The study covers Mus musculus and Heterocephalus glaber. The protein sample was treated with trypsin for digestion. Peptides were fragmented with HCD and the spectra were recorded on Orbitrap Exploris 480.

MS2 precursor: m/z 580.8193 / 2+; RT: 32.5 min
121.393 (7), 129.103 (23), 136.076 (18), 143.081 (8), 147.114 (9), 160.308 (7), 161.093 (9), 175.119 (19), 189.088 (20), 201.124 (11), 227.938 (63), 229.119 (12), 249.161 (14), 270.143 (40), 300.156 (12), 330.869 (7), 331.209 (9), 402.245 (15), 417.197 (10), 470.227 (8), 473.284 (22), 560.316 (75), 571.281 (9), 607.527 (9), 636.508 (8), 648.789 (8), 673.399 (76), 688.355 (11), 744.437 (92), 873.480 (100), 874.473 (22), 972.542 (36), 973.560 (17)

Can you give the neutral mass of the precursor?
1159.624 Da, from (m/z − 1.00728) × 2.

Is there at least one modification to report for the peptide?
Yes, this peptide carries deamidation on Q4.

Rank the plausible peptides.
STVQ(+0.98)ALSAAGVR
How sure: near certain
Also possible: none found

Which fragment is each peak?
873.480 [y9] | 744.437 [y8] | 673.399 [y7] | 560.316 [y6] | 270.143 [b3-H2O] | 972.542 [y10] | 473.284 [y5] | 189.088 [b2] | 175.119 [y1] | 402.245 [y4] | 229.119 [int VQ(+0.98)] | 300.156 [int VQ(+0.98)A] | 688.355 [b7] | 201.124 [int TV] | 417.197 [b4] | 161.093 [a2] | 331.209 [y3] | 143.081 [int AA] | 470.227 [b5-H2O]

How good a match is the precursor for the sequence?
Error in ppm: +3.7 (calculated m/z 580.8171).

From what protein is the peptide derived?
L-xylulose reductase (GW7_04107, G5BJ92, Heterocephalus glaber), residues 22 to 33; the same sequence is also encoded elsewhere (other genes: 1).

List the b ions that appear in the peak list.
b2, b4 and b7.